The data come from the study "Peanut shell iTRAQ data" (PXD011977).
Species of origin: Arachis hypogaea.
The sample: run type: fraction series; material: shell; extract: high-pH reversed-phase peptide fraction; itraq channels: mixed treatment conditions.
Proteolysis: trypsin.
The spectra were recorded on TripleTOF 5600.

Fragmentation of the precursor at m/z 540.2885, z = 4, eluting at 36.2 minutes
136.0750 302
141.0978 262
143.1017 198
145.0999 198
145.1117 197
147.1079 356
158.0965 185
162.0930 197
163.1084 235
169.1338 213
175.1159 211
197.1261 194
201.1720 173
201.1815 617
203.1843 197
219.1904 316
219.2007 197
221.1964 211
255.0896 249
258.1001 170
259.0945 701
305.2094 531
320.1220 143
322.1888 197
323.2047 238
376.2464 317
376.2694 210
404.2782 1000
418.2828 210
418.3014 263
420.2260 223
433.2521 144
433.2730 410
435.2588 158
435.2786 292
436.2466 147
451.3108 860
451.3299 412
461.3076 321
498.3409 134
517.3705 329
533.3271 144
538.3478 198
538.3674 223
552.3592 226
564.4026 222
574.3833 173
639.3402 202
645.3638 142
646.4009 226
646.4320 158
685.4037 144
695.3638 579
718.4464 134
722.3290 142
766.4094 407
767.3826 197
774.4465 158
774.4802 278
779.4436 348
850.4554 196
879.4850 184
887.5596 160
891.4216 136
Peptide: [iTRAQ8plex]-AGFDALPSSSAAGSSILFR
Chance of being right: 99%
Alternatives: none
Modified residues: an iTRAQ 8-plex tag on the N-terminus
Monoisotopic mass: 2157.1373 Da
Precursor error: -5.7 ppm
Share of listed intensity explained: 17%
Protein: Disease resistance R13L4/SHOC-2-like LRR domain-containing protein (Ahy_Scaffold1g107237, A0A444WV47)
Taxon: Arachis hypogaea
Precursor neutral mass: 2157.125 Da
Residues whose order the peaks leave open: F3-D4, P7-A12, G13-I16
Fragment assignments: y1 at 175.1159, y2 at 322.1888, y3 at 435.2786, y7 at 779.4436, b1 at 376.2464, b2 at 433.2730, b4 at 695.3638, b5 at 766.4094, b6 at 879.4850